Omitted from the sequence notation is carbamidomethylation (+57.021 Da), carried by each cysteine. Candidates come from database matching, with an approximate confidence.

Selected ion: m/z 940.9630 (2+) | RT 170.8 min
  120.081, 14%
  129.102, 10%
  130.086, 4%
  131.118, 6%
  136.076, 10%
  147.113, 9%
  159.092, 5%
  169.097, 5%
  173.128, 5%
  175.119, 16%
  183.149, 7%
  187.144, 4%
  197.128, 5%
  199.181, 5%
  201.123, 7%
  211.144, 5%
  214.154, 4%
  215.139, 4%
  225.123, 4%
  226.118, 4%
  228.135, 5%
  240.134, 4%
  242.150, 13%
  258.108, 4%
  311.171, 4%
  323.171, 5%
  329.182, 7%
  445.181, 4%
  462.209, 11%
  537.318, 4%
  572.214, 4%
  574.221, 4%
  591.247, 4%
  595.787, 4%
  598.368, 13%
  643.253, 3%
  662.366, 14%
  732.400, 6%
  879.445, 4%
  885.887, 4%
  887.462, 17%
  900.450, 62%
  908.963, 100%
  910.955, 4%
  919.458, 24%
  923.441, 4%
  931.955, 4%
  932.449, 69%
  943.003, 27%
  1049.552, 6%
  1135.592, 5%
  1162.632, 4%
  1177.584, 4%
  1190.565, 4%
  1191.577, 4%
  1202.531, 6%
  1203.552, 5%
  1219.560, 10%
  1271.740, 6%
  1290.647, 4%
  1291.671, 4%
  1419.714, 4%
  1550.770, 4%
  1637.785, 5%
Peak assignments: 175.119 [y1 +R], 662.366 [y6], 1177.584 [y11], 1419.714 [y13 +EI], 462.209 [b3 +[Carbamyl]-RFD], 591.247 [b4 +E], 1219.560 [b10], 598.368 [y6-64], 445.181 [b3-17], 574.221 [b4-17], 1202.531 [b10-17], 908.963 [precursor-64(2+)], 931.955 [precursor-18(2+)], 932.449 [precursor-17(2+)], 120.081 [imm(F)]
Candidate sequences:
* [Carbamyl]-RFDEILEASDGIM[Oxidation]VAR, 0.35
Measured neutral mass: 1879.911 Da

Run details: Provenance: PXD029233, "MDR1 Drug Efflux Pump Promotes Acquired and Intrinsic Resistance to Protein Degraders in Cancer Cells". Taxonomy: Homo sapiens. Sample conditions: strain: SUM159; material: cancer cells; resistance: MZ1-resistant; extract: total proteome. Enzyme used for proteolysis: trypsin. Fragmented using HCD.